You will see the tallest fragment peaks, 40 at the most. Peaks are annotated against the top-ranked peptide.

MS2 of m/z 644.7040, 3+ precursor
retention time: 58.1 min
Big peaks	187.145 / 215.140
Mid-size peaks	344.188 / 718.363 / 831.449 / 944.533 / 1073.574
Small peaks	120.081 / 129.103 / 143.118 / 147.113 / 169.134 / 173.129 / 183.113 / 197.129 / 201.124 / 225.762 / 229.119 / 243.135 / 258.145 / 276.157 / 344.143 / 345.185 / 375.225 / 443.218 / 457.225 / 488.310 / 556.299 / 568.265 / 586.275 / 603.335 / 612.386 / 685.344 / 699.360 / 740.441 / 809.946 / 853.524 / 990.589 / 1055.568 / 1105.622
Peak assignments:
612.386,y5
740.441,y6
853.524,y7
990.589,y8
1105.622,y9
809.946,y14^2
201.124,b2
183.113,b2-H2O
173.129,a2
Rank 1: VTLTDALIDHLQPIQVR
Reliability: fairly confident
Modifications: none; Cleavages seen: 7 of 16; Observed mass: 1931.090 Da; Order not fixed by the main ion series: V1-T2, T4-I8, P13-R17
Probable co-eluting peptide: TLEILDDLVEK, 2+, precursor 644.36. Ions: y1 147.113, b2 215.140, y2 276.157, y3 375.225, y4 488.310, y5 603.335, y6 718.363, y7 831.449, y8 944.533, y9 1073.574

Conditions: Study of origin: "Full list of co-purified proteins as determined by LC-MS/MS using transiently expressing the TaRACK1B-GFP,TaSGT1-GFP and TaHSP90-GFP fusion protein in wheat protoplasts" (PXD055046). The biological source of the sample is Triticum aestivum. The proteins were cleaved with trypsin. Fragment ions were generated by HCD.